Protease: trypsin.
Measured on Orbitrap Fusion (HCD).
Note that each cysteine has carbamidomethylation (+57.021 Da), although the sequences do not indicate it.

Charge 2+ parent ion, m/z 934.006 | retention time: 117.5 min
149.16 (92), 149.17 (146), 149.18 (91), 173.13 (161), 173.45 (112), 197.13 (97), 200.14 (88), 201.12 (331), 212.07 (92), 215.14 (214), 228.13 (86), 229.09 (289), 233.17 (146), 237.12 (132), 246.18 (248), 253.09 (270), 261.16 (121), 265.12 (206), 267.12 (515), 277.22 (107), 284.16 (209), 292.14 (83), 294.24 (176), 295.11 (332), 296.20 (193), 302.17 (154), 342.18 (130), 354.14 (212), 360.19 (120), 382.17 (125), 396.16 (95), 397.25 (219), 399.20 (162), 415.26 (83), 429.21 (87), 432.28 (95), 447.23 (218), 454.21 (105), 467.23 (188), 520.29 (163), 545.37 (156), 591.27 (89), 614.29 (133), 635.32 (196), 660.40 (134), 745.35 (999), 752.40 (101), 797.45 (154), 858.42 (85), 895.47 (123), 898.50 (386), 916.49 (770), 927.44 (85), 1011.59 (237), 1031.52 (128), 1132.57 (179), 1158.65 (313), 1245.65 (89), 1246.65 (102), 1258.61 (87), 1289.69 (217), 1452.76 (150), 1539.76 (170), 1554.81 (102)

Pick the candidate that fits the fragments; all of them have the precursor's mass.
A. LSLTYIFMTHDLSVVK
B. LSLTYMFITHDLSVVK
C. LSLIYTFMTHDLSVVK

B - LSLTYMFITHDLSVVK. Totals of matched b and y ions: 10 for A, 12 for B and 7 for C.

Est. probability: 99%
Interpreted peaks: 246.18 = y2 | 432.28 = y4 | 545.37 = y5 | 660.40 = y6 | 797.45 = y7 | 898.50 = y8 | 1011.59 = y9 | 1158.65 = y10 | 1289.69 = y11 | 1452.76 = y12 | 201.12 = b2 | 415.26 = b4 | 296.20 = b3-H2O | 397.25 = b4-H2O | 173.13 = a2 | 284.16 = int(SLT-H2O) | 302.17 = int(SLT) | 354.14 = int(THD) | 396.16 = int(TYM) | 467.23 = int(ITHD)